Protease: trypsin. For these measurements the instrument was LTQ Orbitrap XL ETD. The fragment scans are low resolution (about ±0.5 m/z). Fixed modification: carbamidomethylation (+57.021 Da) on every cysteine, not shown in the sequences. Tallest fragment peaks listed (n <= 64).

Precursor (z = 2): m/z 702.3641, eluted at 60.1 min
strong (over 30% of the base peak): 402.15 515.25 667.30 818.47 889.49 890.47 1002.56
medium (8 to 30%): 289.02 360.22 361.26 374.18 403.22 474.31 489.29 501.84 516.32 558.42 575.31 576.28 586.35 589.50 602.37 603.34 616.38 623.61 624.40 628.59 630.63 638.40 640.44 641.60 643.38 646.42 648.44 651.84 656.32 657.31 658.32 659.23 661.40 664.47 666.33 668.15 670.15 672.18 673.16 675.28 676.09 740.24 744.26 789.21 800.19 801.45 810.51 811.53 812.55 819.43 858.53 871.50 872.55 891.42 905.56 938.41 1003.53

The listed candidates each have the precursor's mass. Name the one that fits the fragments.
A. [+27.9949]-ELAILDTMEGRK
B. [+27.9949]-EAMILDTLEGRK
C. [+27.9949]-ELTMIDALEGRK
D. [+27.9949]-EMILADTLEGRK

Answer D: [+27.9949]-EMILADTLEGRK.

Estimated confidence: high
Peak annotations: 360.22 y3; 489.29 y4; 602.37 y5; 818.47 y7; 889.49 y8; 1002.56 y9; 501.84 y9++; 289.02 b2; 402.15 b3; 515.25 b4; 586.35 b5; 801.45 y7-NH3; 871.50 y8-H2O; 374.18 a3; 558.42 y10++ or a5; 403.22 b3 M+1; 516.32 b4 M+1; 819.43 y7 M+1; 872.55 y8-H2O M+1; 890.47 y8 M+1; 1003.53 y9 M+1